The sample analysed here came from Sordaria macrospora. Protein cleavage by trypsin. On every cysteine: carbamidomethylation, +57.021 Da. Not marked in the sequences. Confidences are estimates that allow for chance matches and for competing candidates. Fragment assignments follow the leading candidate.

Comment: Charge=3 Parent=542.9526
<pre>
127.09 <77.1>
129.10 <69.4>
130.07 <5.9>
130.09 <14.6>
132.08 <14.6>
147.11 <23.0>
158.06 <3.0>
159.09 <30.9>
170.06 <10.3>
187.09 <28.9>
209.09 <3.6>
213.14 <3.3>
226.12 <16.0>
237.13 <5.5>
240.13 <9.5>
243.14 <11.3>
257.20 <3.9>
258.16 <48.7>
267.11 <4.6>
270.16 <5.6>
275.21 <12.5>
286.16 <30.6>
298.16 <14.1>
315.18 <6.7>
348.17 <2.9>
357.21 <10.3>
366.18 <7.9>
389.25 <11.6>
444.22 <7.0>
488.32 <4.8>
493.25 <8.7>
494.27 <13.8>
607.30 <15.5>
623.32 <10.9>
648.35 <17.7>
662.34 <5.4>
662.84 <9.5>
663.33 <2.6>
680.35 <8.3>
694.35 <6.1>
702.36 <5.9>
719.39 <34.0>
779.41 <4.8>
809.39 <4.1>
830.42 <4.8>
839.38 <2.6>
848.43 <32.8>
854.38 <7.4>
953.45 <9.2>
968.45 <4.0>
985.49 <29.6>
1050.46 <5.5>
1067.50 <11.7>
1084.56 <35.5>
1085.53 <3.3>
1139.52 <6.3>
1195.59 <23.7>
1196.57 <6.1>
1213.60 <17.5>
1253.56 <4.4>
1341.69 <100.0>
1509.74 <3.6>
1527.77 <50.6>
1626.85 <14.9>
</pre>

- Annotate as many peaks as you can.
  147.11 → y1 +K
275.21 → y2 +K
389.25 → y3 +N
488.32 → y4 +V
648.35 → y5 +C
719.39 → y6 +A
848.43 → y7 +E
985.49 → y8 +H
493.25 → y8^2
1084.56 → y9 +V
1213.60 → y10 +E
607.30 → y10^2
1341.69 → y11 +K
1527.77 → y12 +W
286.16 → b2 +VW
779.41 → b6
1139.52 → b9 +EAC
129.10 → y1-H2O
130.09 → y1-NH3
257.20 → y2-H2O
702.36 → y6-NH3
830.42 → y7-H2O
968.45 → y8-NH3
1195.59 → y10-H2O
1196.57 → y10-NH3
662.34 → y11-H2O^2
662.84 → y11-NH3^2
258.16 → a2
1626.85 → p
237.13 → int(VH)
243.14 → int(NK)
267.11 → int(HE)
315.18 → int(WK)
348.17 → int(EVH-H2O)
357.21 → int(KEV)
366.18 → int(EVH)
444.22 → int(WKE)
494.27 → int(KEVH)
159.09 → immonium W

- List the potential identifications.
  VWKEVHEACVNKK
P(correct): 99%